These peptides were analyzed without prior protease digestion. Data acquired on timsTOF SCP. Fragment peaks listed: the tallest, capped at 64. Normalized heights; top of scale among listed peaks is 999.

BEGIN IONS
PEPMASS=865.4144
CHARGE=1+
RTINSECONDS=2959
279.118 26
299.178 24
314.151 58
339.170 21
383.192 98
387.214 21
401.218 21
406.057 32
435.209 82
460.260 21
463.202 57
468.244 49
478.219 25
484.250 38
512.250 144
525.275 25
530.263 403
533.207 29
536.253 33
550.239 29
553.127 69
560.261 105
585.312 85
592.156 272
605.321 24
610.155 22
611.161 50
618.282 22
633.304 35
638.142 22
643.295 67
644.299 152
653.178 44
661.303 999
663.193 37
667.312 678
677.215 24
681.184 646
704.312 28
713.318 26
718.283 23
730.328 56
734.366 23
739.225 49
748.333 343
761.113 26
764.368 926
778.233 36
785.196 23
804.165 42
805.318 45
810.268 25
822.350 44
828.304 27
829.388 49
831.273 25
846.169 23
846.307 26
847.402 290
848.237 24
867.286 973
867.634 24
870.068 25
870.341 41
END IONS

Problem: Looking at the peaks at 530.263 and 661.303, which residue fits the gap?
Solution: Between the peaks lies a gap of 131.040, matching methionine (M), for which the residue mass is 131.040.

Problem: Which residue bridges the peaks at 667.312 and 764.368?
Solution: The separation is 97.056, consistent with proline (P) at residue mass 97.053.

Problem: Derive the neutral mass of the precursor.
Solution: Computed: 864.407 Da. Method: (m/z − 1.00728) × 1.

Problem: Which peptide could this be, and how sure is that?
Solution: TPPSFMSV, probability 0.99

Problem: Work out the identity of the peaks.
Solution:
b6 661.303
y7 764.368
y6 667.312
b5 530.263
b7 748.333
prec-18 847.402
b5-18 512.250
internal PPSFM 560.261
b4 383.192
b6-18 643.295
internal PSFM 463.202
b7-18 730.328
a6 633.304
internal PSFMS 550.239
internal FM 279.118

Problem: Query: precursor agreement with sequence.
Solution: Calculation gives m/z 865.4124, hence an error of +2.3 ppm.

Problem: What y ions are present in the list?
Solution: y6 and y7.

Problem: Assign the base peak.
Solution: m/z 661.303: b6, the first 6 residues (TPPSFM), charge 1+.

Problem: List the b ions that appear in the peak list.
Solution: b4, b5, b6 and b7.